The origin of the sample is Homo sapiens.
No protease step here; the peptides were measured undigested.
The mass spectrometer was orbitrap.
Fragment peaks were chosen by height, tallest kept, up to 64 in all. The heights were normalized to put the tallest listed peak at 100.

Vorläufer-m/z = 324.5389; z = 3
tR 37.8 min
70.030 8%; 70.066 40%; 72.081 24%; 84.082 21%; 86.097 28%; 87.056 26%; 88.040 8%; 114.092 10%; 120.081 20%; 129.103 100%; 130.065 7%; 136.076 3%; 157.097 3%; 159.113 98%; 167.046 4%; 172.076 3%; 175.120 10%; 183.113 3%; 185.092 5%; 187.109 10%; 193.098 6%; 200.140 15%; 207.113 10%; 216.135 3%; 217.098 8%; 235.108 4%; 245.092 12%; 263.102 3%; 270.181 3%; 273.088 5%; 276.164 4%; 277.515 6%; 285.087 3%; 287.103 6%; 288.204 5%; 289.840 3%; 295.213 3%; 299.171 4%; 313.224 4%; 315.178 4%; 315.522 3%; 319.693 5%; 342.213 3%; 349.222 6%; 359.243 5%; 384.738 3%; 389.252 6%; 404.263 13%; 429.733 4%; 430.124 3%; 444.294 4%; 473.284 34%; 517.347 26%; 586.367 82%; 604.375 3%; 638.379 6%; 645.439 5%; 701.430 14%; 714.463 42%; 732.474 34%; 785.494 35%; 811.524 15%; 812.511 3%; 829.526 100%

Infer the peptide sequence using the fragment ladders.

Given a precursor m/z of 324.5389 and a charge of 3+, the neutral mass equals 970.595 Da.

y ladder as read from the C-terminus, with water plus a proton (19.018) as the base:
y1 175.120: +156.102 = R
y2 288.204: +113.084 = L/I
y3 359.243: +71.039 = A
y4 473.284: +114.041 = N
y5 586.367: +113.083 = L/I
y6 714.463: +128.096 = K
y7 785.494: +71.031 = A
MH+ exceeds the last y ion by 186.11, corresponding to possibly S + V (order not shown)

These singly charged ions give only part of the sequence: <gap 186.11>AKLNALR. Leu and Ile weigh the same, so both are written L.

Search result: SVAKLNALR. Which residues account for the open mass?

Gap 186.11 -> SV (186.100)
Whole peptide: calculated 970.592 Da, measured 970.595.

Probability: 99%
What each peak is:
175.120: y1
288.204: y2
359.243: y3
473.284: y4
586.367: y5
714.463: y6
785.494: y7
187.109: b2
342.213: y3-NH3
349.222: y6-NH3++
384.738: y7-NH3++
159.113: a2
299.171: int. LNA
313.224: int. AKL
72.081: immonium V
84.082: immonium K-NH3
86.097: immonium L/I
87.056: immonium N